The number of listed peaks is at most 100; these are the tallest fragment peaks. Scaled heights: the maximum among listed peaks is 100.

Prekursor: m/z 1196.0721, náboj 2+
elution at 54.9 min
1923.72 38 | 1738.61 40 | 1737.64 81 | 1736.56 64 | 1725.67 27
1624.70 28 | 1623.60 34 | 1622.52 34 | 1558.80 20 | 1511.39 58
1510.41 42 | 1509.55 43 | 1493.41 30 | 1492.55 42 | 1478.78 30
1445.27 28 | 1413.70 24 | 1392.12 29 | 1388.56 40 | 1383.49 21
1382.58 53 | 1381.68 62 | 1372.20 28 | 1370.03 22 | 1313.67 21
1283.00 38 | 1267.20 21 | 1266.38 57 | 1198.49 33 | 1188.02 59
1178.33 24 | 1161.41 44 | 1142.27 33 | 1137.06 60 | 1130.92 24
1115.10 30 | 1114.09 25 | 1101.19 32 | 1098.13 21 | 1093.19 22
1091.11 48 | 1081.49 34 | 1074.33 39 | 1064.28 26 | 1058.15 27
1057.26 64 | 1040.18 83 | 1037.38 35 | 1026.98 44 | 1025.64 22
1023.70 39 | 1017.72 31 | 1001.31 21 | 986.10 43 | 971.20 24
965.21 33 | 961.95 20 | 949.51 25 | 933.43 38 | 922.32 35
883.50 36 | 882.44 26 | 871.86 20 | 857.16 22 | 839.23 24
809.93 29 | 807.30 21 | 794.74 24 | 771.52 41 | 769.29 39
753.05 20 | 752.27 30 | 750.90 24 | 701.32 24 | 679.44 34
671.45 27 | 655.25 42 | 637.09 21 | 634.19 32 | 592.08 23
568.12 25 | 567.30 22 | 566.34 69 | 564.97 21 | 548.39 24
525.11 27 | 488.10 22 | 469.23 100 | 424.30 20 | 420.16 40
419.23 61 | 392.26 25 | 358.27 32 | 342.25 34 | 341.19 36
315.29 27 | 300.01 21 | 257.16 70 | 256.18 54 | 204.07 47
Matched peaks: 256.18 is y2 +TK(+8.01); 419.23 is y3 +Y; 566.34 is y4 +F; 679.44 is y5 +L; 807.30 is y6 +Q; 922.32 is y7 +D; 1037.38 is y8 +D; 1266.38 is y10 +ND; 1381.68 is y11 +D; 1509.55 is y12 +Q; 1622.52 is y13 +L; 1736.56 is y14 +N; 961.95 is y15^2 +W; 341.19 is b3 +IVQ; 469.23 is b4 +Q; 655.25 is b5 +W; 769.29 is b6 +N; 882.44 is b7 +L; 548.39 is y4-18; 752.27 is b6-17; 567.30 is y4+i; 1267.20 is y10+i; 1382.58 is y11+i; 1510.41 is y12+i; 1623.60 is y13+i; 1737.64 is y14+i
Candidate: IVQQWNLQDNDDDQLFYTK(+8.01)
Match confidence: 99%
Close rivals: none
Formula: C100[13C]6H155N25[15N]2O36; Error: +1.1 ppm; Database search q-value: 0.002; Residues the ladder does not order: I1-Q3, N10-D11, T18-K19

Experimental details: Sampled organism(s): Sus scrofa domesticus. Sample details: material: articular cartilage explant; medium: SILAC DMEM with 10% dialyzed FBS, heavy arginine and lysine. Cleaved with trypsin. Mass spectrometer Orbitrap Fusion Lumos, fragmentation HCD. Fragment tolerance: 0.5 m/z.